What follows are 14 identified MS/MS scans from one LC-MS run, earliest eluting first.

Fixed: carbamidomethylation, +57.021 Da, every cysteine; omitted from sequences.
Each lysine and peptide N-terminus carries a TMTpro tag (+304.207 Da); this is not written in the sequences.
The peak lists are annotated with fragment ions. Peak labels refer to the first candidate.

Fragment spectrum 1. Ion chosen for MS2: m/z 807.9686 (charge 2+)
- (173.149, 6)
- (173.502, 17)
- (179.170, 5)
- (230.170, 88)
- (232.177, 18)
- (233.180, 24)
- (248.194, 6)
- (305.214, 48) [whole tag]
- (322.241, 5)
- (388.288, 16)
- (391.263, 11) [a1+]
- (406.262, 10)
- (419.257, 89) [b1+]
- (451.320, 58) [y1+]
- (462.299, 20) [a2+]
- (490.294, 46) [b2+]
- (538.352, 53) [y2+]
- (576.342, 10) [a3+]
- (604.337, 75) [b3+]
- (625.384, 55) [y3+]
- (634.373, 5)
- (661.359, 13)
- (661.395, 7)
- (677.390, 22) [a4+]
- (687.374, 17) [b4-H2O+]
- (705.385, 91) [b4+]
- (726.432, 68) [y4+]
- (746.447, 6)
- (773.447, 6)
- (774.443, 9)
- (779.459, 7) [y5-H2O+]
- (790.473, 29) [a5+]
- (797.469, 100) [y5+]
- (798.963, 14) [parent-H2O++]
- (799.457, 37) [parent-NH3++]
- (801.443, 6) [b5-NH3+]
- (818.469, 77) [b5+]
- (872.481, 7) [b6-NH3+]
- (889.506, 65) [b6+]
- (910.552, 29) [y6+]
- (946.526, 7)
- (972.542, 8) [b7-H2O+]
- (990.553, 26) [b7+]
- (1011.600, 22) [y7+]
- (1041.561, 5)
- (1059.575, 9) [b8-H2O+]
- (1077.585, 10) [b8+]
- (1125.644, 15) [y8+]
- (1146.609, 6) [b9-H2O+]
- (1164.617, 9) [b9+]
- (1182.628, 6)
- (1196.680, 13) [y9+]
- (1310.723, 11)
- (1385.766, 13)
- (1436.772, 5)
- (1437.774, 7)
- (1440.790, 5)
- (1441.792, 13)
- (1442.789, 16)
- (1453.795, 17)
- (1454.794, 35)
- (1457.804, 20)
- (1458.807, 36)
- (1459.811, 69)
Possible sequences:
- NANTIATSSK (very high, 99%)
Cleavages seen: 9 of 9
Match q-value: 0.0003
Observed mass: 1613.923 Da
Stretches of unproven order: none

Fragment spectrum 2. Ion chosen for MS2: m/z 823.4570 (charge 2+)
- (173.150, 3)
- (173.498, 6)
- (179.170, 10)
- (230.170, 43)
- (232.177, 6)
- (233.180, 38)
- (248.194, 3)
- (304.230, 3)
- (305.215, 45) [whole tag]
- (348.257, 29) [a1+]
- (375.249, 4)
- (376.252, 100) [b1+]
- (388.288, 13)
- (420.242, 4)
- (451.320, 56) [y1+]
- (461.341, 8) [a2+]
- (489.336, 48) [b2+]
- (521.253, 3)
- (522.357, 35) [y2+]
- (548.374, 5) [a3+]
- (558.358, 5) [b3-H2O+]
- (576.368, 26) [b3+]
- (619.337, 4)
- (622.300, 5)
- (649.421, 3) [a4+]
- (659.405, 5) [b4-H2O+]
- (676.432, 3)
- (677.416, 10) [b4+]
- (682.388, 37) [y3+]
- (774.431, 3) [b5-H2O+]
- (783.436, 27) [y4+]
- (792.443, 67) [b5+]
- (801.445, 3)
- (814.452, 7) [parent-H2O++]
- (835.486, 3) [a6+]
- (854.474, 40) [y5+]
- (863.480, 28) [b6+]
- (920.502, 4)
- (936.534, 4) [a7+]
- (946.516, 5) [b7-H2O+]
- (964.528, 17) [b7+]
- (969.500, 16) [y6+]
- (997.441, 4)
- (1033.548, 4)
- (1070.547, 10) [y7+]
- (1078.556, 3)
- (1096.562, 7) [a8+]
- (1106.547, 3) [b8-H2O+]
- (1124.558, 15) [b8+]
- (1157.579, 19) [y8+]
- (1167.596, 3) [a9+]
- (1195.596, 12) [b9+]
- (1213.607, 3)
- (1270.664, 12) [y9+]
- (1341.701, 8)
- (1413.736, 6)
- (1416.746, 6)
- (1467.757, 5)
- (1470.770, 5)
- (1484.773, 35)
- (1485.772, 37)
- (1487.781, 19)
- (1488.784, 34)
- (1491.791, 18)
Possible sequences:
- ALSTDATCAK (very high, 99%)
Cleavages seen: 9 of 9
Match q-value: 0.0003
Observed mass: 1644.899 Da
Stretches of unproven order: none

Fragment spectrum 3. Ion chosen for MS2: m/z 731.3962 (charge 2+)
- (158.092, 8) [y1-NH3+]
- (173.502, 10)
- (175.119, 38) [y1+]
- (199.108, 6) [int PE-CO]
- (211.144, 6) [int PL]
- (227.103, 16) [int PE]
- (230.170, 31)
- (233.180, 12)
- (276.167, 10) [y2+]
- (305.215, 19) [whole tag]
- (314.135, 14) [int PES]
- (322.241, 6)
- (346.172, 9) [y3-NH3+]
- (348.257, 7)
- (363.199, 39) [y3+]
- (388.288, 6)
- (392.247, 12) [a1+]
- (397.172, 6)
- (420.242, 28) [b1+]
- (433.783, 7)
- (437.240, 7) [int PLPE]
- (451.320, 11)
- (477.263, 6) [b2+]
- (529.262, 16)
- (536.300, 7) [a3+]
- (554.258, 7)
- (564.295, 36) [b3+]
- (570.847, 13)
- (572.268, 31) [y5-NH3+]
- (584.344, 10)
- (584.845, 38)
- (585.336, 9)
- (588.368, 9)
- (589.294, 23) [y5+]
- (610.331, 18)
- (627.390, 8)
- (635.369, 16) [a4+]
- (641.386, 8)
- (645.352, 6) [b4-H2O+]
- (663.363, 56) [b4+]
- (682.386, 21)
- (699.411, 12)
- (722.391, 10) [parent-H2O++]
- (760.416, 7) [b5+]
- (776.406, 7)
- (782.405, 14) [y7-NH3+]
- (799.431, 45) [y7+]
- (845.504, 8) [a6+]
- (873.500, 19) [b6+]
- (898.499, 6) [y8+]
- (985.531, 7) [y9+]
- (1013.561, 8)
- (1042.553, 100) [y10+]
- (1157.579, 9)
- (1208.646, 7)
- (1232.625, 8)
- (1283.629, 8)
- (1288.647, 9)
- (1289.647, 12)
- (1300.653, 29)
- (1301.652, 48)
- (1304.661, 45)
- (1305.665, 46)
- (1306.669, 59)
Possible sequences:
- DGSVPLPESTR (very high, 99%)
Cleavages seen: 9 of 10
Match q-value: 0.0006
Observed mass: 1460.778 Da
Stretches of unproven order: P7-E8

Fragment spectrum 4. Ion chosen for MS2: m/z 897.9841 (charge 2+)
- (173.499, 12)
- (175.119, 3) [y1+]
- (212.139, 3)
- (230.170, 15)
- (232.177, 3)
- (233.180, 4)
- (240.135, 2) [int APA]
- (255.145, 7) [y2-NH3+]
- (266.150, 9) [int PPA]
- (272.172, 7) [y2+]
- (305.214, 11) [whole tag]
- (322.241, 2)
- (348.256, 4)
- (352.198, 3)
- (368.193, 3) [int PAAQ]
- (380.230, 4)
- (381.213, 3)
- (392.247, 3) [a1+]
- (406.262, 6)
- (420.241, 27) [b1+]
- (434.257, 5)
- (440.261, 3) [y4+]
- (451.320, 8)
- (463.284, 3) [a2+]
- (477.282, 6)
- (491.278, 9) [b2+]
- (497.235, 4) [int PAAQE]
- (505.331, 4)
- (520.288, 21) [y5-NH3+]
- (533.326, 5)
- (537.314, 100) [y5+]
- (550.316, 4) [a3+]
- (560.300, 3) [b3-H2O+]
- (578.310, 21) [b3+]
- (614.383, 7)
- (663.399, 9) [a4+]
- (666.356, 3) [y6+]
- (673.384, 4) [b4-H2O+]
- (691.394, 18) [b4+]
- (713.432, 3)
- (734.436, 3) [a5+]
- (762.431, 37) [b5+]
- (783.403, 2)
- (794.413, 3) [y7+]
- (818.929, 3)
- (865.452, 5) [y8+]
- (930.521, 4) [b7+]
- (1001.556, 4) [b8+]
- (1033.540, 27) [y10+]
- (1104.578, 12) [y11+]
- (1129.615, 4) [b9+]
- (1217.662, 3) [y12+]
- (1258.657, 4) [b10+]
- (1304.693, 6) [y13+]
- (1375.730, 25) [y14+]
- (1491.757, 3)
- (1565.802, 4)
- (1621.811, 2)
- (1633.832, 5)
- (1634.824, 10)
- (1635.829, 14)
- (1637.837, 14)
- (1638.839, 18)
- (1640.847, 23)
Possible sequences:
- DASLAPAAQEPPAPR (very high, 99%)
Cleavages seen: 12 of 14
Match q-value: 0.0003
Observed mass: 1793.954 Da
Stretches of unproven order: P6-A7, P12-A13

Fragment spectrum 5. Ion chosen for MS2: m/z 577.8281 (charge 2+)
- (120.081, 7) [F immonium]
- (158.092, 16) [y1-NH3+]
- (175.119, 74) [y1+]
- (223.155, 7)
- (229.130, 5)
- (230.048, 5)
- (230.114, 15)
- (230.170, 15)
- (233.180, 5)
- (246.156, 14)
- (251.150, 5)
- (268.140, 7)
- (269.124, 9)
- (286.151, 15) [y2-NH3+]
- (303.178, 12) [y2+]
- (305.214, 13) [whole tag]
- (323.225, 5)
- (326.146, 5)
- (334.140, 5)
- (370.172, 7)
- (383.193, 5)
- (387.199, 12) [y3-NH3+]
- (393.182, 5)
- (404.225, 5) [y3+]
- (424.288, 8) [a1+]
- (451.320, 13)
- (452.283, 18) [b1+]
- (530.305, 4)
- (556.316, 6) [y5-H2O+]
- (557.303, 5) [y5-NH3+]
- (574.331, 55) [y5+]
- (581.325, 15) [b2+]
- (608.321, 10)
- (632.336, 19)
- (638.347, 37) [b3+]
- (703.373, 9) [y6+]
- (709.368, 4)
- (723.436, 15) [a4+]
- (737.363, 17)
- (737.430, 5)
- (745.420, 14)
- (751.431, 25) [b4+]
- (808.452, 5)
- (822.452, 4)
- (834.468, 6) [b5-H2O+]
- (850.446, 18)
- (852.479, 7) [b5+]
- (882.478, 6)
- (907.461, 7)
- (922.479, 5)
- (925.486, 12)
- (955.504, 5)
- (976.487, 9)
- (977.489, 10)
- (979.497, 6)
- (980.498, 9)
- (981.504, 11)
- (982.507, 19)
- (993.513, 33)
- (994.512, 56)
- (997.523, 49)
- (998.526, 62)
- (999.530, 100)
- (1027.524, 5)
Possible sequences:
- FEGLTQR (very high, 99%)
Cleavages seen: 6 of 6
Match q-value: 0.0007
Observed mass: 1153.642 Da
Stretches of unproven order: none

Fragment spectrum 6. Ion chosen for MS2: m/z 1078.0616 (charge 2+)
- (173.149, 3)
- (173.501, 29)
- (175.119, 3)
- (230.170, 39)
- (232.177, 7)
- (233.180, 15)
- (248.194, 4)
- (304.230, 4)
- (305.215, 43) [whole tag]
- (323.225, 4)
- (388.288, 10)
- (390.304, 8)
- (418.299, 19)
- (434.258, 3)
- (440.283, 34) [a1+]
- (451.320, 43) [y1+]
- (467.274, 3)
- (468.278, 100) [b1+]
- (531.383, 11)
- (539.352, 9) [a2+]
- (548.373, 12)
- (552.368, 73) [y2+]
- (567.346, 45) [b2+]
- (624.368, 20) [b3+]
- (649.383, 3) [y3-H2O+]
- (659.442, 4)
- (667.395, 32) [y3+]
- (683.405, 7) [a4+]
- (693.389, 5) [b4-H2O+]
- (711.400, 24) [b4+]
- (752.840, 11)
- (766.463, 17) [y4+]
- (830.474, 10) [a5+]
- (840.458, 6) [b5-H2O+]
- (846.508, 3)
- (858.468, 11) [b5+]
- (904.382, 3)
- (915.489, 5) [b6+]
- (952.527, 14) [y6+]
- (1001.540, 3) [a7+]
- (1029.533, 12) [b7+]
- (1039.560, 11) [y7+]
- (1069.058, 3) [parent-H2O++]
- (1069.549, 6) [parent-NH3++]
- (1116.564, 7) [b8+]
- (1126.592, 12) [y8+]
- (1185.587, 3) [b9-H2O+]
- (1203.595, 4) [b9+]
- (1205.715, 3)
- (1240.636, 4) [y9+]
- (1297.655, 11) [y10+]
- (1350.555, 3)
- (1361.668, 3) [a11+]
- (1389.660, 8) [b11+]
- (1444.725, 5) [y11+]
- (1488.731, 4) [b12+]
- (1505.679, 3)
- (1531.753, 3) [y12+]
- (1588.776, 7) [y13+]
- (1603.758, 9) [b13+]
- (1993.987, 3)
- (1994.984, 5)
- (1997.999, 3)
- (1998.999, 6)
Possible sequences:
- YVGSFGNSSGEVDTK (very high, 99%)
Cleavages seen: 13 of 14
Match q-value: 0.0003
Observed mass: 2154.109 Da
Stretches of unproven order: G10-E11

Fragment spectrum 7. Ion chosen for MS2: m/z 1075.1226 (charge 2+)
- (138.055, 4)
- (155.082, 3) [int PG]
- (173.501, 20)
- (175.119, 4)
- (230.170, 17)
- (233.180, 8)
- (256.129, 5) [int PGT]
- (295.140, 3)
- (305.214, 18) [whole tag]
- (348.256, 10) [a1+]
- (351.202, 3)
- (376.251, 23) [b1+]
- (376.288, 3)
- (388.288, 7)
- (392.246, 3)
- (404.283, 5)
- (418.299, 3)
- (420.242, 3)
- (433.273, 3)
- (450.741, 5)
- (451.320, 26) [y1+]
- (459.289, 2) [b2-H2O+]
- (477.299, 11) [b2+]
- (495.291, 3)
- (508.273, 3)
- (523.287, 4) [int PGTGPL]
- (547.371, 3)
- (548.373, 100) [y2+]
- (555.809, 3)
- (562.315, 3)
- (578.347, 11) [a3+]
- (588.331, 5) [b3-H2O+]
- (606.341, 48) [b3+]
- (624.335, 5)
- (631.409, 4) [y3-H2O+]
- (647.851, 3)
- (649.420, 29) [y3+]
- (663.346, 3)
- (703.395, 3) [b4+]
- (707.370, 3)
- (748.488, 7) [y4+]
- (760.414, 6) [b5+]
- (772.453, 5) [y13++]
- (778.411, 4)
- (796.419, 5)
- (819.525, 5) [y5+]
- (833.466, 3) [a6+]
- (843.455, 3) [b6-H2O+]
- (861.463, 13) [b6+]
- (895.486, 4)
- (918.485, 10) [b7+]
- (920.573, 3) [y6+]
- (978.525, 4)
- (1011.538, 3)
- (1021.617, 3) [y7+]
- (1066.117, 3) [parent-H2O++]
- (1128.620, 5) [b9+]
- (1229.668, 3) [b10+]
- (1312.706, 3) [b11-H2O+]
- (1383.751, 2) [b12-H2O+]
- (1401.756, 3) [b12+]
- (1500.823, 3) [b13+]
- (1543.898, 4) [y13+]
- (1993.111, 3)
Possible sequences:
- ATEPGTGPLTTAVTPK (very high, 99%)
Cleavages seen: 14 of 15
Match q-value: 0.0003
Observed mass: 2148.231 Da
Stretches of unproven order: P8-L9

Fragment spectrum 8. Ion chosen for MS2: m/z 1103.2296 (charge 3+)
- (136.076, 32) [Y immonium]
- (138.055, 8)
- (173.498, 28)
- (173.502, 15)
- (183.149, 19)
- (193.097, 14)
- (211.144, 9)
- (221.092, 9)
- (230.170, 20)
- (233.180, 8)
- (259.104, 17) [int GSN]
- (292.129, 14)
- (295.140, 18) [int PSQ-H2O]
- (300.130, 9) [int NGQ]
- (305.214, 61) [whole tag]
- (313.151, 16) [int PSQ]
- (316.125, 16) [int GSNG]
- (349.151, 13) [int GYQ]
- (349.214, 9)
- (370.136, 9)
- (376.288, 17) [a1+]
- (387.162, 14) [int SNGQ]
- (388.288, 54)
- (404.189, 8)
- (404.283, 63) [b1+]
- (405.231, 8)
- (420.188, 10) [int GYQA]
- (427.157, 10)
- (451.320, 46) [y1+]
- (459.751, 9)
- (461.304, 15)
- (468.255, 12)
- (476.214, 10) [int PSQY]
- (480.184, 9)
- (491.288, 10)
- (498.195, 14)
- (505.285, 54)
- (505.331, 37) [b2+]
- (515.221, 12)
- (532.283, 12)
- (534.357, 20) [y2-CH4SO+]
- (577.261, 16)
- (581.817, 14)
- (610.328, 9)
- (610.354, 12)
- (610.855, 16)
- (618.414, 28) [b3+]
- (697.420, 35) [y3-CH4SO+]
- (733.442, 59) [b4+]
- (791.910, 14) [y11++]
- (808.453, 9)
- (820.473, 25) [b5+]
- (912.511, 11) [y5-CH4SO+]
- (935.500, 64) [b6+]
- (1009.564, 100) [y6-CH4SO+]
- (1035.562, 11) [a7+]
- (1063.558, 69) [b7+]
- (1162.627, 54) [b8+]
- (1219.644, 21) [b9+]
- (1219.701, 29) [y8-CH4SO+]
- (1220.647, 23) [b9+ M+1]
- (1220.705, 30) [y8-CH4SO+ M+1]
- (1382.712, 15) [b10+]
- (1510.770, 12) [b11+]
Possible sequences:
- VTLDSDQVGYQAGSNGQPLPSQYM[Oxidation]K (very high, 99%)
Cleavages seen: 13 of 24
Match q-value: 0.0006
Observed mass: 3306.667 Da
Stretches of unproven order: A12-S14, N15-M24

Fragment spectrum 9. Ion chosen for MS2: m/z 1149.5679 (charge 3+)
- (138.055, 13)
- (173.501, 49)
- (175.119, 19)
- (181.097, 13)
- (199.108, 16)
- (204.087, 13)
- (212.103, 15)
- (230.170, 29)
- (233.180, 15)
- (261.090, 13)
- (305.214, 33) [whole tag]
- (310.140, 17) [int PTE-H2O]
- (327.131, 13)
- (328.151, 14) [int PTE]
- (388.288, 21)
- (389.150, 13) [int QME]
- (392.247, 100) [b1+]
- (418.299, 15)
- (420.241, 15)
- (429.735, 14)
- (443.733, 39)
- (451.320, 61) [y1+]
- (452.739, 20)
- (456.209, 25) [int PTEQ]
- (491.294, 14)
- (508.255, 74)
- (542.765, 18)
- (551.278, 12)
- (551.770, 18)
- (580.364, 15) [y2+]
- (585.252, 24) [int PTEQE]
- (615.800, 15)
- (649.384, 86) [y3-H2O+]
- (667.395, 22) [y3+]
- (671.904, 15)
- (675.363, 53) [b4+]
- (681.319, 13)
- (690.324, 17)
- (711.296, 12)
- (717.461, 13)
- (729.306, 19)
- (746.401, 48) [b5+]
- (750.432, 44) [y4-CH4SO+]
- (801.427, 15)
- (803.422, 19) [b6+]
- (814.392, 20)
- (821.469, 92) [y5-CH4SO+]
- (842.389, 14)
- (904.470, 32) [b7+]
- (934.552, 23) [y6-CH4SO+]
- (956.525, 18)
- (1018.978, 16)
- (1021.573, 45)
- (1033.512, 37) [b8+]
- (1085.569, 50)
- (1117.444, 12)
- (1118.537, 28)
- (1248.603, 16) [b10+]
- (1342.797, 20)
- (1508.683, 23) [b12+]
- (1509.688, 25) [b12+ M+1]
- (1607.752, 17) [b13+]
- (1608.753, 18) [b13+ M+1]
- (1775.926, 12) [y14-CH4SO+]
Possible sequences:
- SPGEAGTESQMEVPTEQESGLIAM[Oxidation]SEK (high, 90%)
Cleavages seen: 12 of 26
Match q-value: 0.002
Observed mass: 3445.682 Da
Stretches of unproven order: P2-E4, S9-Q10, M11-E12, P14-M24

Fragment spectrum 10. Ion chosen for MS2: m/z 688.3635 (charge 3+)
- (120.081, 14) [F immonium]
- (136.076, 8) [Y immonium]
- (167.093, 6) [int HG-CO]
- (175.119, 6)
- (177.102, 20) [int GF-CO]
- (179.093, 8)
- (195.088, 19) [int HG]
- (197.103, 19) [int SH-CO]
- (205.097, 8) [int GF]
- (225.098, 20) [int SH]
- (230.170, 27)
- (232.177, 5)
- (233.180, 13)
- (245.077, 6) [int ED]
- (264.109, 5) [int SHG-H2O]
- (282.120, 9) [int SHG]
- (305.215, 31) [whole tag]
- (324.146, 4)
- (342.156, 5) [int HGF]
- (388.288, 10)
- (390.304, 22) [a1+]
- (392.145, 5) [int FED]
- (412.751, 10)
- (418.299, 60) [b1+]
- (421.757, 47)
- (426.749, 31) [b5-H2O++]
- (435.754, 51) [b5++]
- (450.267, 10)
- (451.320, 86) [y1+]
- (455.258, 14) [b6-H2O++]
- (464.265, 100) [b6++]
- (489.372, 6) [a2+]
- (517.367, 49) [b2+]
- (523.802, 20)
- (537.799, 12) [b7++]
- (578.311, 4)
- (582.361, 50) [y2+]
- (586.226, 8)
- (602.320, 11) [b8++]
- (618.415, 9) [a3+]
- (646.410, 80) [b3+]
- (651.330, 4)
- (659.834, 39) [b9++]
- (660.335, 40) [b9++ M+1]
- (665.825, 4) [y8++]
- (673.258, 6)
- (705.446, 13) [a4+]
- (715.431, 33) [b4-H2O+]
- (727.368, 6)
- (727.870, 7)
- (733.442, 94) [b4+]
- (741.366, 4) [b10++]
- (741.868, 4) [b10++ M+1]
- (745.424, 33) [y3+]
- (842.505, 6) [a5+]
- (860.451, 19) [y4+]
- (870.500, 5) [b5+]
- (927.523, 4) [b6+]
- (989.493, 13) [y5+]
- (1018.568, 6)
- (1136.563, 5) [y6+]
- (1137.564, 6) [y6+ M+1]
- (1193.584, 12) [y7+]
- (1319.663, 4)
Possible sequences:
- LVESHGFEDYMK (very high, 99%)
Cleavages seen: 11 of 11
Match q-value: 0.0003
Observed mass: 2062.069 Da
Stretches of unproven order: none

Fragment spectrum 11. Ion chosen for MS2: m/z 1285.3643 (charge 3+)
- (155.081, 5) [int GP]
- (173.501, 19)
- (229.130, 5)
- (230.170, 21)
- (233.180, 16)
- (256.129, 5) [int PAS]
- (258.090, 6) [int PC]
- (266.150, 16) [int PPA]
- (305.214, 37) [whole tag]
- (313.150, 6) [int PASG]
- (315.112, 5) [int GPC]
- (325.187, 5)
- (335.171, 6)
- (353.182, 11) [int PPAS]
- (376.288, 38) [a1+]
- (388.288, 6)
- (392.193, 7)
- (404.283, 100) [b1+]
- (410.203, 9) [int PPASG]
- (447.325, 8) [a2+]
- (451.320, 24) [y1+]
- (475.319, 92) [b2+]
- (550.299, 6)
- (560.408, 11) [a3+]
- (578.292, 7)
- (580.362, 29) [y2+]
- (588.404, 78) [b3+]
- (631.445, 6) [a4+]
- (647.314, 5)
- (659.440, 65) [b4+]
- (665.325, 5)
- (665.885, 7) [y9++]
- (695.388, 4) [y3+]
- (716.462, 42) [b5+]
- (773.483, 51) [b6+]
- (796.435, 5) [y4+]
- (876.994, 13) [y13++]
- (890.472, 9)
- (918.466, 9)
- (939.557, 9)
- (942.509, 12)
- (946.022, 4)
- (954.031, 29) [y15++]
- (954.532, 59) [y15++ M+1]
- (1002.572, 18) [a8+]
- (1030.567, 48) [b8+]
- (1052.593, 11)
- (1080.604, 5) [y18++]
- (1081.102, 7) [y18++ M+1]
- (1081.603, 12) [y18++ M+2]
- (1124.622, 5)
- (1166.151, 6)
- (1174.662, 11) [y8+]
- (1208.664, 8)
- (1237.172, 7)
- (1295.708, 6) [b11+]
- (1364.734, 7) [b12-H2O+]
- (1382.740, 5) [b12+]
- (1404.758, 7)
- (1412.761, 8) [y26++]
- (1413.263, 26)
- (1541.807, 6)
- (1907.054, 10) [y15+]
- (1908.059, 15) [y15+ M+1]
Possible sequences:
- VALAGGPCPPASGPASGPVPGPPVERPPLATDEK (very high, 99%)
Cleavages seen: 18 of 33
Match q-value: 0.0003
Observed mass: 3853.071 Da
Stretches of unproven order: P7-C8, P9-A11, G13-S16, G17-V19, P20-G21, P22-E25, P27-A30

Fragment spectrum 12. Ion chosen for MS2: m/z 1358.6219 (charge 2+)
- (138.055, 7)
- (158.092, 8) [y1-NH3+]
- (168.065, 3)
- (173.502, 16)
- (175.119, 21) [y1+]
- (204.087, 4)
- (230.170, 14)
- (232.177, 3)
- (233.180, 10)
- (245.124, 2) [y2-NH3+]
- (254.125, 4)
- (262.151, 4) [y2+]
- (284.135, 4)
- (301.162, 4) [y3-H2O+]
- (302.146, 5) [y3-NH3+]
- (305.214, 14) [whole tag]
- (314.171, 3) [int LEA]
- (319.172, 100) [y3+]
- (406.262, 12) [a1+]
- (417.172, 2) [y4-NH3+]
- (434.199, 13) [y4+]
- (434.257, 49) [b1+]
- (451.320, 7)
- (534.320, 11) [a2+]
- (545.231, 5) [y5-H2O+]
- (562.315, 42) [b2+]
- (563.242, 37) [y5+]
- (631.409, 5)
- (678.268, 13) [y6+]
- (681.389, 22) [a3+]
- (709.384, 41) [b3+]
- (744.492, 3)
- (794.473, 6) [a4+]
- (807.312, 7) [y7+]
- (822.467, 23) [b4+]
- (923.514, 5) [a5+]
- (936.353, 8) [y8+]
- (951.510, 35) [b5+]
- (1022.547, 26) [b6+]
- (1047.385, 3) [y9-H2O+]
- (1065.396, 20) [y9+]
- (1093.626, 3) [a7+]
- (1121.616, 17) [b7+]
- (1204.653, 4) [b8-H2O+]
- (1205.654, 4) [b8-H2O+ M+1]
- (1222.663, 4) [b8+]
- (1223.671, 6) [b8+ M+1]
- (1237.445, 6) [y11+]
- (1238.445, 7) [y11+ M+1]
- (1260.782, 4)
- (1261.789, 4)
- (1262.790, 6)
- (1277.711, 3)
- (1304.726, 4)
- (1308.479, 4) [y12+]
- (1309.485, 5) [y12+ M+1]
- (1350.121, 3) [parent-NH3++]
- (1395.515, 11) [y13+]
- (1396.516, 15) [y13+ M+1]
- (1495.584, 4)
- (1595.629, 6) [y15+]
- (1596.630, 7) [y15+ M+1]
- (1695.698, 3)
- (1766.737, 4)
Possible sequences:
- EQFLEAVTVSAGDEEEDEDGSR (very high, 99%)
Cleavages seen: 20 of 21
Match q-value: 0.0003
Observed mass: 2715.229 Da
Stretches of unproven order: G12-D13

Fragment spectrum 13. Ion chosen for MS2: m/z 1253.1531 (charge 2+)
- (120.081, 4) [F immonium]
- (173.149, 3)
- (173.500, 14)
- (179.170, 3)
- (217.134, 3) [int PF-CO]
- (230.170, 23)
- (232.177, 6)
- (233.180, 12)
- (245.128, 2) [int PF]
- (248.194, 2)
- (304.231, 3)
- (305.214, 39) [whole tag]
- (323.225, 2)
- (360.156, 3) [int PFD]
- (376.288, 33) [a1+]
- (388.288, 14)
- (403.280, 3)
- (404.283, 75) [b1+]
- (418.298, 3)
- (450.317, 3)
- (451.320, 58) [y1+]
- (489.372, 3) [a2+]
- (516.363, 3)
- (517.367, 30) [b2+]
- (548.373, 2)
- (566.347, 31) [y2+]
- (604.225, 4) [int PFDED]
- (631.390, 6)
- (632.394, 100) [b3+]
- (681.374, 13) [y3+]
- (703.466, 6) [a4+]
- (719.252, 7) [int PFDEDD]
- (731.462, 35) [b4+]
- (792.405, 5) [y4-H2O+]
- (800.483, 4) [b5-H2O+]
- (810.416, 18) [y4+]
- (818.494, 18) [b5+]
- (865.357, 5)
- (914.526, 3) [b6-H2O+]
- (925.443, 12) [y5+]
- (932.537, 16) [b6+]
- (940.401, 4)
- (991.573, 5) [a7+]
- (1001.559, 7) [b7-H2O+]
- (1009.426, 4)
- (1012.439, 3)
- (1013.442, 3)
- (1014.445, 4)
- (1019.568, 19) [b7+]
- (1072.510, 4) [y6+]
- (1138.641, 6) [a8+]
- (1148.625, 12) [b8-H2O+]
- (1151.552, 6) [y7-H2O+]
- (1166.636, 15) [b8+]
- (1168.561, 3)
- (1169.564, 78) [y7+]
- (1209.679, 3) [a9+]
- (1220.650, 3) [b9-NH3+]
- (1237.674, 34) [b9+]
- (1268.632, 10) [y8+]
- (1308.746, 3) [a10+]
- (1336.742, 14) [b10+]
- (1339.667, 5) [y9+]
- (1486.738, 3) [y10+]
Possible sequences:
- VLDVSNSFAVPFDEDDK (very high, 99%)
Cleavages seen: 16 of 16
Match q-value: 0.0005
Observed mass: 2504.292 Da
Stretches of unproven order: none

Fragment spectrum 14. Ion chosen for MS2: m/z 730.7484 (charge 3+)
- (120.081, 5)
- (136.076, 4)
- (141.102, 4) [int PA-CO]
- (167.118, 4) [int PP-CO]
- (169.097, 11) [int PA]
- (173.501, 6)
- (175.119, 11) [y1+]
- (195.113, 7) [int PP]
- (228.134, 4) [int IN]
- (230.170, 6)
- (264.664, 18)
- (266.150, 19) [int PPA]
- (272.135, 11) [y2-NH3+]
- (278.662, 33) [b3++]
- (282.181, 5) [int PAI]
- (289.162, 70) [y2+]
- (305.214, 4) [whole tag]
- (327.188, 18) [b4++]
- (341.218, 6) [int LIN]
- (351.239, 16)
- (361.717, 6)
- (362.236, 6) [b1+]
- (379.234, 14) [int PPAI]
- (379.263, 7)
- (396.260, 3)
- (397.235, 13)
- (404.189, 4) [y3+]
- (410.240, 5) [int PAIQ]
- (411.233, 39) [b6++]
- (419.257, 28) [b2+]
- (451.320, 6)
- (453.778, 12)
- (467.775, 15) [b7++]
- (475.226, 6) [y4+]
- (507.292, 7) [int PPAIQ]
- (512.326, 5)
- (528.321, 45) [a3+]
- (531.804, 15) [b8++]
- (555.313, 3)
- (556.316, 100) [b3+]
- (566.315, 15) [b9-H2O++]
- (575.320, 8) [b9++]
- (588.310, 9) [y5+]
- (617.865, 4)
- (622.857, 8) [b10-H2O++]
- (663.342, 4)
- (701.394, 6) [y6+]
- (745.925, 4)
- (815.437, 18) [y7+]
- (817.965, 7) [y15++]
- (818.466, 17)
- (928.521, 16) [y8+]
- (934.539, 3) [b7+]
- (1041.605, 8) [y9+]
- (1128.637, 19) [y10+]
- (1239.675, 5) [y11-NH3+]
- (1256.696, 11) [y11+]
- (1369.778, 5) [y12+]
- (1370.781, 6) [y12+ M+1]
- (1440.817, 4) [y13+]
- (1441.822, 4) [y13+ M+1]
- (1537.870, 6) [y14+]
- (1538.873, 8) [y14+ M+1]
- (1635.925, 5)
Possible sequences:
- GGHPPAIQSLINLLADNR (very high, 99%)
Cleavages seen: 17 of 17
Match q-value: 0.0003
Observed mass: 2189.223 Da
Stretches of unproven order: none

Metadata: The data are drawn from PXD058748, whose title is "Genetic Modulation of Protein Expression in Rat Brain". Source organism: Rattus norvegicus. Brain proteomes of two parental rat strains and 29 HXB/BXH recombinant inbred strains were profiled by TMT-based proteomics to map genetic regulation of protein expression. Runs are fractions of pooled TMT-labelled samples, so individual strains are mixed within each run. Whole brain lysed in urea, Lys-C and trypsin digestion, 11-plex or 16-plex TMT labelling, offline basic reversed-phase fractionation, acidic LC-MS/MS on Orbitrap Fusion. Conditions of this sample: material: whole brain. Digestion protease: trypsin. For these measurements the instrument was Orbitrap Fusion and fragmentation was done by HCD.